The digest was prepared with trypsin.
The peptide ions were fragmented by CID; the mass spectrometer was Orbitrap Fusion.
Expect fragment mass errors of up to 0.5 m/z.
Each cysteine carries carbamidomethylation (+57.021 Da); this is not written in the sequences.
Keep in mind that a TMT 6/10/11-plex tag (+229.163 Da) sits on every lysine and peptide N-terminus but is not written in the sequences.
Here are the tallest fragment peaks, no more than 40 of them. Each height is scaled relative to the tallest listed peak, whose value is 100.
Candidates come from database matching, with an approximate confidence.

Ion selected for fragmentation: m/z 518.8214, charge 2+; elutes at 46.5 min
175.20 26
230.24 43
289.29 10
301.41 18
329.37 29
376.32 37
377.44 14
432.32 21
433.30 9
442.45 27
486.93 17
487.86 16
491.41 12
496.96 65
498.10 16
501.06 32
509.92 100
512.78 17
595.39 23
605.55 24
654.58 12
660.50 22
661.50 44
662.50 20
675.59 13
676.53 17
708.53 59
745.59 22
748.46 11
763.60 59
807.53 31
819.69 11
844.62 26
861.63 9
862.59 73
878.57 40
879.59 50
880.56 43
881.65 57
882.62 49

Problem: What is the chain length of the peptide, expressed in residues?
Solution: Its length is 7 residues.

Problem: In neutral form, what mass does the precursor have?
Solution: M = (m/z − 1.00728) × 2 = 1035.628 Da.

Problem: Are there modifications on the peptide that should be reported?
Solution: Nope.

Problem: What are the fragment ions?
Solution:
- y1, 175.20
- y4, 432.32
- y5, 595.39
- y6, 708.53
- b1, 329.37
- b2, 442.45
- b3, 605.55
- b5, 763.60
- b6, 862.59
- y5-H2O++, 289.29
- b5-H2O, 745.59
- b6-H2O, 844.62
- a1, 301.41
- precursor-H2O++, 509.92

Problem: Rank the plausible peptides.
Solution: VLYGTVR
Estimated probability: 0.99
Competing matches: none

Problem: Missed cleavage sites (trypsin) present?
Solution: There are none.

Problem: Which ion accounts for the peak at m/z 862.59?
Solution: Ion b6 is the peak at m/z 862.59: the first 6 residues (VLYGTV), charge 1+.

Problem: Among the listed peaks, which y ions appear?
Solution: y1, y4, y5 and y6.

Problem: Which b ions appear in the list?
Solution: b1, b2, b3, b5 and b6.